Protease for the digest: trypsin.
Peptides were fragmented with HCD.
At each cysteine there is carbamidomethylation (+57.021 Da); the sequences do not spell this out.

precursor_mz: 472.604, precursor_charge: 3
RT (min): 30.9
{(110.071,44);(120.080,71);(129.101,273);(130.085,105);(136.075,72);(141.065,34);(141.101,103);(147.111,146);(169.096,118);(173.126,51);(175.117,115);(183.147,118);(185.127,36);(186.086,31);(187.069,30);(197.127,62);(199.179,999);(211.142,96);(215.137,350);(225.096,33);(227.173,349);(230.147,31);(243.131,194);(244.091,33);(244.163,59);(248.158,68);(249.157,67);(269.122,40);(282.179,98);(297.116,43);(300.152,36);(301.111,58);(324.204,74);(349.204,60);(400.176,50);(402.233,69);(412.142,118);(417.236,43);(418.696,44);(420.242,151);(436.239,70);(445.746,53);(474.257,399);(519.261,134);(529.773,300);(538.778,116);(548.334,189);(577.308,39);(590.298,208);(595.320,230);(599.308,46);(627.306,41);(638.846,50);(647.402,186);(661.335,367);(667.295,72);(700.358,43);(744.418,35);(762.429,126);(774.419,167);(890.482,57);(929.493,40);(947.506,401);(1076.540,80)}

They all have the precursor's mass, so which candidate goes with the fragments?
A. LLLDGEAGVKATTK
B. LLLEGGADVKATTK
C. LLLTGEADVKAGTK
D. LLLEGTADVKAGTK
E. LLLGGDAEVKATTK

Option B, LLLEGGADVKATTK. How many b and y ions does each candidate match? 11 for A, 17 for B, 6 for C, 10 for D and 11 for E.

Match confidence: confident, 99%
Fragment annotation: 199.18 (a2+), 947.51 (y10+), 474.26 (y10++), 215.14 (int(LE-CO)), 227.17 (b2+), 529.77 (y11-H2O++), 129.10 (y1-H2O+), 595.32 (y12++), 243.13 (int(LE)), 548.33 (y5+), 647.40 (y6+), 420.24 (y4+), 147.11 (y1+), 762.43 (y7+), 538.78 (y11++), 130.09 (y1-NH3+), 1076.54 (y11+), 324.20 (y6++), 402.23 (y4-H2O+), 248.16 (y2+), 349.20 (y3+), 301.11 (int(GGAD)), 890.48 (y9+), 445.75 (y9++), 417.24 (y8++), 929.49 (y10-H2O+), 300.15 (int(LEG)), 744.42 (y7-H2O+), 244.09 (int(EGG)), 230.15 (y2-H2O+), 186.09 (int(GGA)), 187.07 (int(EG))